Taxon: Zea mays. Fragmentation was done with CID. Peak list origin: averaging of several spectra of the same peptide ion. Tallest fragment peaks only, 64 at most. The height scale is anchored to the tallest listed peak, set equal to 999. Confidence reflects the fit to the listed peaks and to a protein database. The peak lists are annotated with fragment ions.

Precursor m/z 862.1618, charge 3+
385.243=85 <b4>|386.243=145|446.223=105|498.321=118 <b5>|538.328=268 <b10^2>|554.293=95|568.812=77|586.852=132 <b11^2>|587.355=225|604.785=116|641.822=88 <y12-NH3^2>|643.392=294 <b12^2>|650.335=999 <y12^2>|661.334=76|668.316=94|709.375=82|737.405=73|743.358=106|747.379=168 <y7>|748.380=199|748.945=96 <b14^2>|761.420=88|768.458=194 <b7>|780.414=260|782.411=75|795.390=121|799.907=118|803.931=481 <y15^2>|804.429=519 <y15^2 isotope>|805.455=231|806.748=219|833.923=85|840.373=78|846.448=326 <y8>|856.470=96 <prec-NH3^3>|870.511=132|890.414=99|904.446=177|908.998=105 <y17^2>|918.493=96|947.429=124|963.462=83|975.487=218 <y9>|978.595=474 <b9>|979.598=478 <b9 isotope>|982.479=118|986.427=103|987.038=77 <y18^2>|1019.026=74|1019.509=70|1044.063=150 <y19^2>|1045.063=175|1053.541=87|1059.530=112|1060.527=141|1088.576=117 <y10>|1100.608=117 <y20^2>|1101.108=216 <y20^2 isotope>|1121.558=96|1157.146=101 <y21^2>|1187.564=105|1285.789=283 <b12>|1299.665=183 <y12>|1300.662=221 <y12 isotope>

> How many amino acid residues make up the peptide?
Peptide length = 24 residues.

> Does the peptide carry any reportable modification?
The answer is no.

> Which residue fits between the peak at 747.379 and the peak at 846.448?
Gap of 99.069 observed, consistent with residue mass 99.068 for valine (V).

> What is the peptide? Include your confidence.
SALLLNRPLPPLPNLEVSDAVVEK [secure]